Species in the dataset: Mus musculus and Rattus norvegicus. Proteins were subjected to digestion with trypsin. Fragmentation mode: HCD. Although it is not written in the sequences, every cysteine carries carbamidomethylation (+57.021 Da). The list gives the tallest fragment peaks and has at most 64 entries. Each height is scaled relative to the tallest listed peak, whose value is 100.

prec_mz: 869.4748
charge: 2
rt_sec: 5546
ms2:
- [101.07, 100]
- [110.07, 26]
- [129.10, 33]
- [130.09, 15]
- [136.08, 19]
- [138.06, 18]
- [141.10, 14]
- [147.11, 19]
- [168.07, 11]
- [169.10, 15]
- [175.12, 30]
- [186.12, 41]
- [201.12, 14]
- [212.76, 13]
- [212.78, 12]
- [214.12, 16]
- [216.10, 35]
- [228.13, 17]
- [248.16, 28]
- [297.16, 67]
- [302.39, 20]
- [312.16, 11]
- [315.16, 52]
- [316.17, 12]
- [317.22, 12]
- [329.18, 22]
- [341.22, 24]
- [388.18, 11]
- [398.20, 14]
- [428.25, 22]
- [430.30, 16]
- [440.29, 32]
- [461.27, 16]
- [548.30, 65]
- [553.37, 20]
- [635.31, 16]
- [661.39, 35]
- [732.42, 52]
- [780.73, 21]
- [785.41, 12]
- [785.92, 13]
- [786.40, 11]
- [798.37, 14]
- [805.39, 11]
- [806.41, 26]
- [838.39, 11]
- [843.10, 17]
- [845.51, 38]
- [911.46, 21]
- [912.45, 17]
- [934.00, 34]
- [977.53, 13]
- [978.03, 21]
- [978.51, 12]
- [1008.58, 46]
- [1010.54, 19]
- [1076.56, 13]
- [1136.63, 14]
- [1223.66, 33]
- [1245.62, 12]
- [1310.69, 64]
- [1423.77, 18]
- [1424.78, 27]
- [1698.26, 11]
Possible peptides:
* VSQLSSQYLALSNVTK | high, 99%
Mods: none
Molecular formula: C76H128N20O26
Theoretical neutral mass: 1736.9309 Da
Cleavages seen: 12 of 15
Fragment matches: Imm-Q at 101.07 | y(1)-H2O at 129.10 | y(1)-NH3 at 130.09 | Imm-Y at 136.08 | y(1) at 147.11 | b(2)-H2O at 169.10 | int NV-CO at 186.12 | int LS at 201.12 | int NV at 214.12 | int SQ at 216.10 | y(2) at 248.16 | b(3)-H2O at 297.16 | b(3) at 315.16 | b(3) iso1 at 316.17 | int SQL at 329.18 | b(4) at 428.25 | y(4) at 461.27 | y(5) at 548.30 | y(6) at 661.39 | y(7) at 732.42 | y(8) at 845.51 | y(9) at 1008.58 | y(10) at 1136.63 | y(11) at 1223.66 | y(12) at 1310.69 | y(13) at 1423.77 | y(13) iso1 at 1424.78